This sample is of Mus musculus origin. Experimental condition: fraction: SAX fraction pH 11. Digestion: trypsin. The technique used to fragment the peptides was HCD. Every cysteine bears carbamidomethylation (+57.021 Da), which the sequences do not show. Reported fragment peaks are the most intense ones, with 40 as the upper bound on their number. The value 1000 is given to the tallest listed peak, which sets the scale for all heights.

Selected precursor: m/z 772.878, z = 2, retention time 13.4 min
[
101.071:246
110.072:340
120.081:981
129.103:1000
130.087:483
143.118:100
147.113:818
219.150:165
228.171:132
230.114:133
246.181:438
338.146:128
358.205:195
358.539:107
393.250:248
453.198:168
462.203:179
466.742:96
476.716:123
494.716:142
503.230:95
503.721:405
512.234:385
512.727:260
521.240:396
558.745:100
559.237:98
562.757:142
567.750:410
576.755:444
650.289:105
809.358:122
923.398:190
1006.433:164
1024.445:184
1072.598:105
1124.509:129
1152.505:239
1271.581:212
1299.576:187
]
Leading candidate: EAHDRAENTQFVK
Probability correct: 0.99
Next best: -
Elemental formula: C65H101N21O23 | Calculated monoisotopic mass: 1543.7379 Da | From protein: Heme oxygenase 2 (Hmox2, O70252) | Location: 42-54 | Organism: Mus musculus | Observed mass: 1543.741 Da | Residues whose order the peaks leave open: E1-H3, D4-E7
Annotation: 101.071 [Imm-Q], 110.072 [Imm-H], 120.081 [Imm-F], 129.103 [y1-H2O], 130.087 [y1-NH3], 147.113 [y1], 228.171 [y2-H2O], 230.114 [int. TQ], 246.181 [y2], 338.146 [b3], 393.250 [y3], 453.198 [b8-H2O++], 462.203 [b8++], 503.721 [b9-H2O++], 512.727 [b9++], 567.750 [b10-H2O++], 576.755 [b10++], 650.289 [b11++], 809.358 [b7], 923.398 [b8], 1006.433 [b9-H2O], 1024.445 [b9], 1124.509 [a10], 1152.505 [b10], 1271.581 [a11], 1299.576 [b11]